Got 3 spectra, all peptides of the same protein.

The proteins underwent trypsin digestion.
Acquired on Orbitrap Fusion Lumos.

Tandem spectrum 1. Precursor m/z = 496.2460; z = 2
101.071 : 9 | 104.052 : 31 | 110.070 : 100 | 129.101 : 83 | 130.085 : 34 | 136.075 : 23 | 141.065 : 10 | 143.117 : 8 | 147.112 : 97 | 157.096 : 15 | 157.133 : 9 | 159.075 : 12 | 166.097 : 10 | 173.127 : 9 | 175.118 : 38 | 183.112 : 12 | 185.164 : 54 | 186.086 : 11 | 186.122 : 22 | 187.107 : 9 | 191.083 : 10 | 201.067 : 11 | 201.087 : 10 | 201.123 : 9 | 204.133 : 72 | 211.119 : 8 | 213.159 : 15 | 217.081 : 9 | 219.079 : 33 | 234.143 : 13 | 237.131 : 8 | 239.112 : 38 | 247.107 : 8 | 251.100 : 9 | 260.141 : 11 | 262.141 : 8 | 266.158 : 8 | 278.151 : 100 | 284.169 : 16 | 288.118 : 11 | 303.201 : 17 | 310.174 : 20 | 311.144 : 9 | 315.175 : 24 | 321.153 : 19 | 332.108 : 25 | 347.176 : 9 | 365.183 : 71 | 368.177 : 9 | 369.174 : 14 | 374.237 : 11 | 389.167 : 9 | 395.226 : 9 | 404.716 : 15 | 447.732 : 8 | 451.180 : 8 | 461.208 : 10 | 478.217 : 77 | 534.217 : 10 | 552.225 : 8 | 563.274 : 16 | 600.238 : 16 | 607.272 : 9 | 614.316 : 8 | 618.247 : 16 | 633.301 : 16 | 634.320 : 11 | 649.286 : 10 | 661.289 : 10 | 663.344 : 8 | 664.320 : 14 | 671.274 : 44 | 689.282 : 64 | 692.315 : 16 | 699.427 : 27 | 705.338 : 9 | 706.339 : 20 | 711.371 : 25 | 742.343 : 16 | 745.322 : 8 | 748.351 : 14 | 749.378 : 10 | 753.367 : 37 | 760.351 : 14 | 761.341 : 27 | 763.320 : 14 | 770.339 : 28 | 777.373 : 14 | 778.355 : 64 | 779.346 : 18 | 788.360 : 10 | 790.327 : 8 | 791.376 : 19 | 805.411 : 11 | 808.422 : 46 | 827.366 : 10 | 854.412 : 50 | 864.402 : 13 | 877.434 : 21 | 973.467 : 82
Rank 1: HTYSEAVGK [very high, 99%]
Labelled peaks:
immonium H: 110.070
y1: 147.112
y1-H2O: 129.101
y2: 204.133
b6: 689.282
y8: 854.412
b6-H2O: 671.274
b2: 239.112
y7: 753.367
y1-NH3: 130.085
b7-H2O: 770.339
immonium Y: 136.075
y2-H2O: 186.122
y3: 303.201
b5-H2O: 600.238
b5: 618.247
internal-SEA: 288.118
y4: 374.237
a6: 661.289
b8-H2O: 827.366
y2-NH3: 187.107
internal-YSEA: 451.180
a2: 211.119

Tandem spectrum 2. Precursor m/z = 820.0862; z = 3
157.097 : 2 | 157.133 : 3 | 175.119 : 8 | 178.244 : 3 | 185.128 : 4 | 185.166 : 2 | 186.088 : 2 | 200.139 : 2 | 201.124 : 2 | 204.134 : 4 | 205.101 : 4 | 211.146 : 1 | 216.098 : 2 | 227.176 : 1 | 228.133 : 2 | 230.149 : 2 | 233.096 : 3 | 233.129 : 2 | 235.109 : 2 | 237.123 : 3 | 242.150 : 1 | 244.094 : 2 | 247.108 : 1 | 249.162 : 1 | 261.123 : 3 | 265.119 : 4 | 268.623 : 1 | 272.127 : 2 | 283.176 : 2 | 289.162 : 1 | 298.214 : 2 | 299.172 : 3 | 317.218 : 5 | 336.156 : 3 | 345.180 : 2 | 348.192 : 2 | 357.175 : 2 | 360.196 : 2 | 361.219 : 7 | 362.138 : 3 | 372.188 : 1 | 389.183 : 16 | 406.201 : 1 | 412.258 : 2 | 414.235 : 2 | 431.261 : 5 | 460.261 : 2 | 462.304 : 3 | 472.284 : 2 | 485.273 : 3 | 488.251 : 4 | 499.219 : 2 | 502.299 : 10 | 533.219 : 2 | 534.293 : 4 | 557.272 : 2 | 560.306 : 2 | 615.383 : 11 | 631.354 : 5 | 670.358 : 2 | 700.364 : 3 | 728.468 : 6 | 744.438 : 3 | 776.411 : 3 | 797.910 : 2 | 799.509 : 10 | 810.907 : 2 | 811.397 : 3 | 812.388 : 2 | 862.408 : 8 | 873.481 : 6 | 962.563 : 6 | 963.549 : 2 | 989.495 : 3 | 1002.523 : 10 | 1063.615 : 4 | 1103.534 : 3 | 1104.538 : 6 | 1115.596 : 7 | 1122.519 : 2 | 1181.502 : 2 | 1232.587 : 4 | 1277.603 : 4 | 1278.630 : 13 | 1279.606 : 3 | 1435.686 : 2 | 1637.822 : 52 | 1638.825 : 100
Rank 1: TKDLGGQSTTNEYTYAIIANLGK [very high, 99%]
Labelled peaks:
y6: 615.383
y5: 502.299
y8: 799.509
y7: 728.468
y9: 962.563
y3: 317.218
y4: 431.261
y2: 204.134
y10: 1063.615
b12: 1232.587
b7: 700.364
b11: 1103.534
y5-NH3: 485.273
b10: 989.495
y4-NH3: 414.235
b3: 345.180
b2: 230.149

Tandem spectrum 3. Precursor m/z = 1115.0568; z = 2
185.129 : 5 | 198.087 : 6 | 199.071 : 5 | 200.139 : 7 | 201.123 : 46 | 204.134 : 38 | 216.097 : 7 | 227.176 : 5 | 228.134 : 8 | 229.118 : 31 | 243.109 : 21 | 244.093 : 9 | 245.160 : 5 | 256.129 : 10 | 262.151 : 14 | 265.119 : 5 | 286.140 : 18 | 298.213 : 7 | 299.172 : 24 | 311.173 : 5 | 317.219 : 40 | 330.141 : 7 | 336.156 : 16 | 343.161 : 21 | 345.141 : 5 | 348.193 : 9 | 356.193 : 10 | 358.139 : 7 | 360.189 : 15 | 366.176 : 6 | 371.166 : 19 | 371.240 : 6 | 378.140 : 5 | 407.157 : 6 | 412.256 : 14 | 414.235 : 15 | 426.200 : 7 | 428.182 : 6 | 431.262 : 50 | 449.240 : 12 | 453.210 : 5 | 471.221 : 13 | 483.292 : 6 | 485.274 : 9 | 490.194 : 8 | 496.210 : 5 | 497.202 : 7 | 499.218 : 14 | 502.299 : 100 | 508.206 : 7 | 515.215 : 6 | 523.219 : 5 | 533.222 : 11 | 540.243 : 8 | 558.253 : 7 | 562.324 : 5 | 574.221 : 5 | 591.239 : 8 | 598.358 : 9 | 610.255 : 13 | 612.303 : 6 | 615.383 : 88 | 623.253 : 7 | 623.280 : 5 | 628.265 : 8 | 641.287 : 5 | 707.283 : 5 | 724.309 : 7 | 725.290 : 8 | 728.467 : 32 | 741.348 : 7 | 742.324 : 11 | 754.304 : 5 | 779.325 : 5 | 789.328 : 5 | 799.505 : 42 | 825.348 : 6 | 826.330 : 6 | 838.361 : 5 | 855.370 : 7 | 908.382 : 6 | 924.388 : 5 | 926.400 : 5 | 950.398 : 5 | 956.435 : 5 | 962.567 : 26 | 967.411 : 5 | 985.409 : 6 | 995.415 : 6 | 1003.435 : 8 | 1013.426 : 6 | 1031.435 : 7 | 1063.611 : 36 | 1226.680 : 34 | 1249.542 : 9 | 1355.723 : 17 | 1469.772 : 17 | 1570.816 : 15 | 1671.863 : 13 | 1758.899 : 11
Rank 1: DLGGQSTTNEYTYAIIANLGK [very high, 99%]
Labelled peaks:
y5: 502.299
y6: 615.383
y4: 431.262
a2: 201.123
y8: 799.505
y3: 317.219
y2: 204.134
y10: 1063.611
y11: 1226.680
y7: 728.467
b2: 229.118
y9: 962.567
internal-IAN: 299.172
internal-GGQ: 243.109
b4: 343.161
b3: 286.140
y13: 1469.772
y12: 1355.723
internal-TYA: 336.156
y4-NH3: 414.235
y14: 1570.816
internal-IIAN: 412.256
internal-YTYA: 499.218
y15: 1671.863
b5: 471.221
internal-TYAI: 449.240
y16: 1758.899
internal-LGGQ: 356.193
y5-NH3: 485.274
b12-H2O: 1249.542
internal-YAI: 348.193
internal-NE: 244.093
y6-NH3: 598.358
b6-H2O: 540.243
b10: 1003.435
internal-NL: 228.134
internal-QS: 216.097
internal-AII: 298.213
internal-GGQS: 330.141
b6: 558.253
internal-TNEY: 508.206
internal-NL-CO: 200.139
internal-QS-H2O: 198.087
internal-NEY: 407.157
internal-YTY: 428.182
b5-H2O: 453.210
internal-AI: 185.129
internal-YT: 265.119
internal-TNE: 345.141
b7-H2O: 641.287
internal-II: 227.176

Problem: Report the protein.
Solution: Isocitrate dehydrogenase [NAD] subunit, mitochondrial (g.29266, A0A1B6FXP9, Cuerna arida).

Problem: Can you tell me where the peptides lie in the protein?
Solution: HTYSEAVGK (306-314), TKDLGGQSTTNEYTYAIIANLGK (357-379), DLGGQSTTNEYTYAIIANLGK (359-379).

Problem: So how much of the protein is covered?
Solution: Coverage by residue: 32 of 379 (8%).